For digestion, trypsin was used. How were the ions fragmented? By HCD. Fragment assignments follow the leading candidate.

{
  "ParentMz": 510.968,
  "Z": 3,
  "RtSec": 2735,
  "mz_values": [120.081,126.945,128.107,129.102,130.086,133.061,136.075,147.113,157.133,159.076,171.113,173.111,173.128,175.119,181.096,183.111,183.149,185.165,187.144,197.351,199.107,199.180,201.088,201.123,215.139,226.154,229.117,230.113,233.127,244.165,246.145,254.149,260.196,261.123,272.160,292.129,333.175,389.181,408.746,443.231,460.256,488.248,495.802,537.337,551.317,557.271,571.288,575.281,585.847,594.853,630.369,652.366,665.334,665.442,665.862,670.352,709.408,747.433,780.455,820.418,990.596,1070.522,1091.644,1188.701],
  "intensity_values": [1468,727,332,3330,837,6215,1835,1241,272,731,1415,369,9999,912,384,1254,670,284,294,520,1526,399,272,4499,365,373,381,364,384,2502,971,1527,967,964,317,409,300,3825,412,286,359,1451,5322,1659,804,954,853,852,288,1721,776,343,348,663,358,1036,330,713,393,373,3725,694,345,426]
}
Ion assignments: [(129.10, "y1-H2O"), (130.09, "y1-NH3"), (147.11, "y1"), (159.08, "SA internal"), (171.11, "PT-CO internal"), (173.13, "a2"), (181.10, "PT-H2O internal"), (183.11, "b2-H2O"), (199.11, "PT internal"), (201.12, "b2"), (226.15, "y2-H2O"), (229.12, "LD internal"), (230.11, "SAA internal"), (244.17, "y2"), (254.15, "b3-H2O"), (272.16, "b3"), (495.80, "y9^2"), (537.34, "y5"), (551.32, "PLDKP internal"), (585.85, "y11-H2O^2"), (594.85, "y11^2"), (630.37, "y12^2"), (652.37, "PTPLDK internal"), (709.41, "y14^2"), (780.46, "y7"), (990.60, "y9"), (1091.64, "y10"), (1188.70, "y11")]
Peptide: LSAAPTPLDKPPVPK
ID confidence: 0.99
Modified residues: none
Chemical formula: C71H119N17O20
Calculated monoisotopic mass: 1529.8817 Da
Explained intensity: 59%
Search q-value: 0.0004
Neutral mass: 1529.882 Da
Termini: one end was not made by the enzyme